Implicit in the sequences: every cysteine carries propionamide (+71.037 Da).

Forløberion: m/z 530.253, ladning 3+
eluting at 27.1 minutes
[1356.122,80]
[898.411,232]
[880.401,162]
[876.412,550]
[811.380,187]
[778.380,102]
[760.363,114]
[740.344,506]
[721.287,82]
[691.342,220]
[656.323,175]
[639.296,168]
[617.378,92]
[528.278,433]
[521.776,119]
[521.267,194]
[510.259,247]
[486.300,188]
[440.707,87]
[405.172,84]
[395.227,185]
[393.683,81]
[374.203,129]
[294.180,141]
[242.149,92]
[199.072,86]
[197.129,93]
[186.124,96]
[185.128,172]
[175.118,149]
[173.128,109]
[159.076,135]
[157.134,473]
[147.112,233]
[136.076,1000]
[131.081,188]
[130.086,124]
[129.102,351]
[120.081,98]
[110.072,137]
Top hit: KGSTPGYSATEDTFK
Conf.: 99%
Other contenders: nothing close
Modified residues: none; Chemical formula: C69H105N17O26; Calculated monoisotopic mass: 1587.7417 Da; Bond coverage: 11 of 14; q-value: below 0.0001; Source protein: Low-density lipoprotein receptor-related protein 2 (LRP2, F1N6H1); Residues whose order the peaks leave open: K1-G2, S3-T4, P5-G6
Marked peaks:
147.112  y1
294.180  y2
395.227  y3
510.259  y4
639.296  y5
740.344  y6
811.380  y7
898.411  y8
186.124  b2
374.203  b4
528.278  b6
691.342  b7
778.380  b8
129.102  y1-H2O
130.086  y1-NH3
880.401  y8-H2O
440.707  y8-H2O++
760.363  b8-H2O
131.081  internal SA-CO
159.076  internal SA
120.081  Imm-F
136.076  Imm-Y

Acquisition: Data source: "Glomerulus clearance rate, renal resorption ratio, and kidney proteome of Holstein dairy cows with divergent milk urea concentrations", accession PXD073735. The sample was sourced from Bos taurus. Sample conditions: strain: German Holstein; material: kidney cortex and medulla; medium: total mixed ration, 15% crude protein. The digesting enzyme was trypsin. Spectra were acquired on Q Exactive HF.